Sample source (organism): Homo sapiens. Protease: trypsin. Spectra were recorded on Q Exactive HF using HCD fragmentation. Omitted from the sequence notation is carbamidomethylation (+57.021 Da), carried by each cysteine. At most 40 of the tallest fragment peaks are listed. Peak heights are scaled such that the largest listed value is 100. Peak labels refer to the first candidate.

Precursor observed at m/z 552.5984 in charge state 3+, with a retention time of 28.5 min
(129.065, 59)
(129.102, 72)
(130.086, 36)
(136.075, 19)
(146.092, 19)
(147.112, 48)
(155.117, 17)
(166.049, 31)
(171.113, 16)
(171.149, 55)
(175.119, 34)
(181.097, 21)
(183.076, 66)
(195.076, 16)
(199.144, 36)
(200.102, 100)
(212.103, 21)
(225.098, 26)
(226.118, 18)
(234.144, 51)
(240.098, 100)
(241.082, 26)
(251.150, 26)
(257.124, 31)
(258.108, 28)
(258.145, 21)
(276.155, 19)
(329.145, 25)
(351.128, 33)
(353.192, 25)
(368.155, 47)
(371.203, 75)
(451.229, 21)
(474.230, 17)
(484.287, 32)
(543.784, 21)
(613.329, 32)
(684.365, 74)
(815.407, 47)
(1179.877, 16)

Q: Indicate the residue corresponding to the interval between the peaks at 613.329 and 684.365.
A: With a residue mass of 71.037, alanine (A) matches the gap of 71.036.

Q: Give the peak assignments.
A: b2 = 200.102, int QE-H2O = 240.098, y3 = 371.203, y6 = 684.365, y1-H2O = 129.102, b2-NH3 = 183.076, y2 = 234.144, y1 = 147.112, y7 = 815.407, y1-NH3 = 130.086, y4 = 484.287, y5 = 613.329, int QQ = 257.124, int QE = 258.108, int HS = 225.098, int LH = 251.150, y3-H2O = 353.192, b3 = 329.145, int AELH = 451.229

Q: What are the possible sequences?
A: AQEQQQQMAELHSK
Reliability: 99%

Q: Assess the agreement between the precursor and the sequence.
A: Calculation gives m/z 552.5984, hence an error of 0.0 ppm.

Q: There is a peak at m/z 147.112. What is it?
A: Peak at m/z 147.112, assigned y1: the last residue (K), charge 1+.

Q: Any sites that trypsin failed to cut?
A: Missed sites: 0.